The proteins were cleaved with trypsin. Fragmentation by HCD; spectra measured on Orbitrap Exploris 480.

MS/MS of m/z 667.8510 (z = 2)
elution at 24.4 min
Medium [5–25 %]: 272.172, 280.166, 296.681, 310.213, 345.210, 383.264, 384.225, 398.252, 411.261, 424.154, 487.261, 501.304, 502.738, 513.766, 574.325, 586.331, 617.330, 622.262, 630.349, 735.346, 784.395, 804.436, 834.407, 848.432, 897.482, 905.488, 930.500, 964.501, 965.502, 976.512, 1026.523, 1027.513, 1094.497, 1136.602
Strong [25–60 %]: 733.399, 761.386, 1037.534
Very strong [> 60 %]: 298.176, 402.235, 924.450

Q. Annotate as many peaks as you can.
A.
402.235,y4
501.304,y5 +V
630.349,y6 +E
761.386,y7 +M
924.450,y8 +Y
1037.534,y9 +I
1136.602,y10 +V
617.330,y11²⁺ +P
298.176,b3 +TPV
411.261,b4 +I
574.325,b5 +Y
834.407,b7 +ME
384.225,y4-H2O
280.166,b3-H2O
383.264,a4
310.213,internal PVI
424.154,internal YME

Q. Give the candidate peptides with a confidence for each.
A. TPVIYMEVPGTK, 90%

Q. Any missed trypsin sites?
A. Zero missed sites.

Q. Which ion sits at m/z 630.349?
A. The signal at m/z 630.349 is annotated y6: the last 6 residues (EVPGTK), charge 1+.

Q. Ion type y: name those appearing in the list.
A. y4, y5, y6, y7, y8, y9, y10 and y11.